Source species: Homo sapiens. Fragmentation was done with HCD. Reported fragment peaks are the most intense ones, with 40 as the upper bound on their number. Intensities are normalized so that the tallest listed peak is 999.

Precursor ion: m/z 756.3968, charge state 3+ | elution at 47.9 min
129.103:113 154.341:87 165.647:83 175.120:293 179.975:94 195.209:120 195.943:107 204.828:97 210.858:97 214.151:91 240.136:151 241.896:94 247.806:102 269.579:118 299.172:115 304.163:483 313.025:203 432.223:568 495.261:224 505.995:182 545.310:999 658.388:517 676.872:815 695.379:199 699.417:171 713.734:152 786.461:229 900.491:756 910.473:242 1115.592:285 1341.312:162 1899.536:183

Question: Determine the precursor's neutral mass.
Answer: Taking the proton mass 1.00728 off the m/z and then multiplying by 3 gives 2266.169 Da.

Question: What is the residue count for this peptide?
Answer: Number of residues: 20.

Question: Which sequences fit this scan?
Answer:
#1 [Gln->pyro-Glu]-QKPSASLSQLESQNQLLQER - 99%

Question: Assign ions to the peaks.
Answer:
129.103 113 ?
154.341 87 ?
165.647 83 ?
175.120 293 y_1
179.975 94 ?
195.209 120 ?
195.943 107 ?
204.828 97 ?
210.858 97 ?
214.151 91 ?
240.136 151 b_2
241.896 94 ?
247.806 102 ?
269.579 118 ?
299.172 115 ?
304.163 483 y_2
313.025 203 ?
432.223 568 y_3
495.261 224 b_5
505.995 182 ?
545.310 999 y_4
658.388 517 y_5
676.872 815 ?
695.379 199 b_7
699.417 171 ?
713.734 152 ?
786.461 229 y_6
900.491 756 y_7
910.473 242 b_9
1115.592 285 y_9
1341.312 162 ?
1899.536 183 ?

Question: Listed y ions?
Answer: y1, y2, y3, y4, y5, y6, y7 and y9.